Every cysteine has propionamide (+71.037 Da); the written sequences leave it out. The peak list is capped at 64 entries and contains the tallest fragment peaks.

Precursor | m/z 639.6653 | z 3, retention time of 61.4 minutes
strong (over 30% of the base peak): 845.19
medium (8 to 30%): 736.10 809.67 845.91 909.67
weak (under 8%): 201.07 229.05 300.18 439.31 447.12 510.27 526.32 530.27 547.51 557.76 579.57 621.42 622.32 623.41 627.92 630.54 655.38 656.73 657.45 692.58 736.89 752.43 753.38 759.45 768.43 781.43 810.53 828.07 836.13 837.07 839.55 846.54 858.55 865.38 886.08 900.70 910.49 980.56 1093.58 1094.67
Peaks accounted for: 630.54 = y5, 759.45 = y6, 621.42 = y10^2, 692.58 = y12^2, 736.10 = y13^2, 809.67 = y14^2, 845.19 = y15^2, 909.67 = y16^2, 229.05 = b2, 886.08 = b16^2, 836.13 = y15-H2O^2
Rank 1: VEAFSAAFHVVEQNIQK, very strong
Modified residues: none | Elemental formula: C87H133N23O26 | Calculated mass: 1915.9792 Da | Error: -2.7 ppm | Bond coverage: 9 of 16 | Measured neutral mass: 1915.974 Da | Residues whose order the peaks leave open: F8-V11, Q13-Q16

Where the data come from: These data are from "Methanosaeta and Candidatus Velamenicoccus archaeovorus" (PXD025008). The sample: run type: fraction series; organism: Methanosaeta and Candidatus Velamenicoccus archaeovorus (enrichment culture); material: cells; medium: methanogenic medium with limonene as carbon source; fraction: gel slice 02. Peptides were generated by digestion with trypsin. Mass spectrometer LTQ Orbitrap Velos, fragmentation CID. Fragment tolerance: 0.5 m/z.